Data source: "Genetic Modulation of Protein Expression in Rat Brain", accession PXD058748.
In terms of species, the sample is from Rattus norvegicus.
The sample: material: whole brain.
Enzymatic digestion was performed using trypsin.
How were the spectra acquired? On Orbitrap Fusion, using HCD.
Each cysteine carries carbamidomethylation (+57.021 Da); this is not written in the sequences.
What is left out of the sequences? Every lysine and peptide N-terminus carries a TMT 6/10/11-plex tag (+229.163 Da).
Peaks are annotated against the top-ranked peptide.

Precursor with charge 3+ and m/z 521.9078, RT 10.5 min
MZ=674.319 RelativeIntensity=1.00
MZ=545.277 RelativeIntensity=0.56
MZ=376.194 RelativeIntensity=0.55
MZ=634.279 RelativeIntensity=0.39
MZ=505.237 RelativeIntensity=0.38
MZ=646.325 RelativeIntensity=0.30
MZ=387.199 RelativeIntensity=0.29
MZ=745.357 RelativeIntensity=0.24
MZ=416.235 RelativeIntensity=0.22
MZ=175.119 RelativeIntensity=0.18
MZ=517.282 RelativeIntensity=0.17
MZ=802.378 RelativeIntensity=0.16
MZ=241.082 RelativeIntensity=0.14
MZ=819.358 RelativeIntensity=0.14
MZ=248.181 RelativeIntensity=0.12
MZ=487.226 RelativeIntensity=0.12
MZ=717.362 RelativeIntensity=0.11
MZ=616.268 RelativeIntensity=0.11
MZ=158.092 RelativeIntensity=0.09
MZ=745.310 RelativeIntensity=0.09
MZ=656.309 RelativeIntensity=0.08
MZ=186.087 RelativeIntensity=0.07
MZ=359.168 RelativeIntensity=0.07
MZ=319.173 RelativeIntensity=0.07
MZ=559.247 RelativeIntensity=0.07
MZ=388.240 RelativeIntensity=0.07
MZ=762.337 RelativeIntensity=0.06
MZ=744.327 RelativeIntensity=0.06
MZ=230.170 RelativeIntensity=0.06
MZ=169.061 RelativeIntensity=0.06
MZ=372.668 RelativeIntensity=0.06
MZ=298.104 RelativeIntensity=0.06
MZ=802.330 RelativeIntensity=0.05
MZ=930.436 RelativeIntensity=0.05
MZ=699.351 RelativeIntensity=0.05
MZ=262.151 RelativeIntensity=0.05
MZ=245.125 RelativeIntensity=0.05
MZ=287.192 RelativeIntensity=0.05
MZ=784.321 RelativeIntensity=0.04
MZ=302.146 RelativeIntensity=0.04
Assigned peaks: y1 = 175.119, y2 = 262.151, y3 = 319.173, y4 = 376.194, y5 = 505.237, y6 = 634.279, y7 = 762.337, y8 = 819.358, b1 = 287.192, b2 = 416.235, b3 = 545.277, b4 = 674.319, b5 = 745.357, b6 = 802.378, b7 = 930.436, y1-NH3 = 158.092, y2-NH3 = 245.125, y3-NH3 = 302.146, y4-NH3 = 359.168, y5-H2O = 487.226, y6-H2O = 616.268, y7-H2O = 744.327, y7-NH3 = 745.310, y7-H2O²⁺ = 372.668, y8-NH3 = 802.330, b4-H2O = 656.309, a2 = 388.240, a3 = 517.282, a4 = 646.325, a5 = 717.362, internal GQ = 186.087, cleaved tag = 230.170
Likeliest peptide: GEEEAGQEEGGSR
Probability: 0.99
Elemental formula: C58[13C]4H99N18[15N]O28 | Precursor error: +0.3 ppm | Intensity explained: 87% | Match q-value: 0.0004 | Observed mass: 1562.702 Da